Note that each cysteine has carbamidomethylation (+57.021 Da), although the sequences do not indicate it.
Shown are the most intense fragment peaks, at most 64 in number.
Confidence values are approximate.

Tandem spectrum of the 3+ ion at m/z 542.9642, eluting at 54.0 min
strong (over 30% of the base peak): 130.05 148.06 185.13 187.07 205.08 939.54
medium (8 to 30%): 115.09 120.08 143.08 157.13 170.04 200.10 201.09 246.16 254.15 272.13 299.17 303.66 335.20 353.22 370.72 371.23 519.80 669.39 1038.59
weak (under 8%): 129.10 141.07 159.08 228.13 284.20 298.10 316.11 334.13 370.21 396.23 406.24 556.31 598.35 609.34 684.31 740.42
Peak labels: y1 +E (148.06), y2 +G (205.08), y3 +E (334.13), b2 +IA (185.13), b4 +SV (371.23), b6 +IN (598.35), b7 +A (669.39), b8 +A (740.42), b10 +AQ (939.54), b11 +V (1038.59), y1-H2O (130.05), y2-H2O (187.07), y3-H2O (316.11), b3-H2O (254.15), b4-H2O (353.22), a2 (157.13), int AA-CO (115.09), int AS-H2O (141.07), int AA (143.08), int AS (159.08), int AQ (200.10), int AE (201.09), int IN (228.13), int AAE (272.13), int VIA (284.20), int INA (299.17), int INAA (370.21)
Proposed sequence: IASVINAAAQVIAAEGE
Confidence: very high
Elemental formula: C70H119N19O25 | Calculated monoisotopic mass: 1625.8625 Da | Cleavages seen: 10 of 16 | Observed mass: 1625.871 Da | Stretches of unproven order: I1-A2, S3-V4, I5-N6, A9-Q10, I12-A14

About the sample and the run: The sample is from Burkholderia sp. H5.7(2011). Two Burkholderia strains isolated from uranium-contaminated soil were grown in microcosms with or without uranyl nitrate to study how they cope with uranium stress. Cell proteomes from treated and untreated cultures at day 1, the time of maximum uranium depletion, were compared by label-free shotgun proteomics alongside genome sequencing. Proteins were subjected to digestion with trypsin. The instrument used was Q Exactive.